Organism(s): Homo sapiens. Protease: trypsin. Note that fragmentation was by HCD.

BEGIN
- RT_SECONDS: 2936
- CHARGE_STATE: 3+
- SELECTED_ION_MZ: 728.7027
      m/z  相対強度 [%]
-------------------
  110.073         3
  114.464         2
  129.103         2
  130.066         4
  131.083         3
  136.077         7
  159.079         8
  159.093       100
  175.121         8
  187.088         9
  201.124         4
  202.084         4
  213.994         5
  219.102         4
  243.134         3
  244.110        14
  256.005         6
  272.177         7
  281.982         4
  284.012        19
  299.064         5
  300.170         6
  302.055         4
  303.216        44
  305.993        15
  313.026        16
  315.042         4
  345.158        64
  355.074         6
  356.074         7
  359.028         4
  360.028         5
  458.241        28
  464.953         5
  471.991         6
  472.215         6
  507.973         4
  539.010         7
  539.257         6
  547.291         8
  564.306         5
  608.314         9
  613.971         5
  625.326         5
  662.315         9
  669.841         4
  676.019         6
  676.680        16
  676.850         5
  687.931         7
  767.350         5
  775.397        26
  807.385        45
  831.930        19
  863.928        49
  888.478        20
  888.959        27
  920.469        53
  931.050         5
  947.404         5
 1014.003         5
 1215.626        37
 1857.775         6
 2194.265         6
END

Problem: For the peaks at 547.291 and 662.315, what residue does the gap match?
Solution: The gap amounts to 115.024; the matching residue is aspartate (D) at residue mass 115.027.

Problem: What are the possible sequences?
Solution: TGWLINM(+15.99)HPTEILDEDKR, firm

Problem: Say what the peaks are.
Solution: 110.073: Imm-H; 131.083: a2; 159.079: b2; 159.093: Imm-W; 175.121: y1; 243.134: EI internal; 244.110: GW internal; 272.177: WL-CO internal; 300.170: WL internal; 303.216: y2; 345.158: b3; 458.241: b4; 547.291: y4; 608.314: y10(2+); 662.315: y5; 676.850: y11(2+); 775.397: y6; 807.385: y13(2+); 831.930: y14-CH4SO(2+); 863.928: y14(2+); 888.478: y7; 920.469: y15(2+); 1215.626: y10